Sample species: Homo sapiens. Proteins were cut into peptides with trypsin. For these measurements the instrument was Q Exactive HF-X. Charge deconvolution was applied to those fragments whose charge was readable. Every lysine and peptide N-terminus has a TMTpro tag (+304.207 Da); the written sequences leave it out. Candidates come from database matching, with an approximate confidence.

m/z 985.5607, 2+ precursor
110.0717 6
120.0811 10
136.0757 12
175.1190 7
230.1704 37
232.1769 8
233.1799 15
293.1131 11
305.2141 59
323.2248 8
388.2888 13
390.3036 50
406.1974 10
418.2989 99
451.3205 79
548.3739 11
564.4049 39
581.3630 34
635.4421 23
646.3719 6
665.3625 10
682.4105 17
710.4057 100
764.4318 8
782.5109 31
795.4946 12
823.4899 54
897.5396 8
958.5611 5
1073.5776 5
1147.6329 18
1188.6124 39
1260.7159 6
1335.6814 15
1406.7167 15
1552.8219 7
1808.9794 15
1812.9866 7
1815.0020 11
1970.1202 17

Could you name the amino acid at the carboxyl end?
K = lysine.

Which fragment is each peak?
ion	m/z
y1 +K	451.3205
y2 +L	564.4049
y3 +A	635.4421
y4 +F	782.5109
y5 +D	897.5396
y7 +YS	1147.6329
y8 +I	1260.7159
y10 +YE	1552.8219
b1 +I	418.2989
b2 +Y	581.3630
b3 +E	710.4057
b4 +I	823.4899
b6 +YS	1073.5776
b7 +D	1188.6124
b8 +F	1335.6814
b9 +A	1406.7167
a1	390.3036
a3	682.4105
a4	795.4946
p	1970.1202
internal YE	293.1131
internal YEI	406.1974
immonium F	120.0811
immonium Y	136.0757
tag ion	305.2141

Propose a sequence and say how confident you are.
IYEIYSDFALK, probability 0.99

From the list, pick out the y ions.
y1, y2, y3, y4, y5, y7, y8 and y10.

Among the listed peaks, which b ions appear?
b1, b2, b3, b4, b6, b7, b8 and b9.

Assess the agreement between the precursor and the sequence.
Calculated m/z 985.5602 implies an error of +0.6 ppm.

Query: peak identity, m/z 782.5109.
m/z 782.5109 is labelled y4, which refers to the last 4 residues (FALK), charge 1+.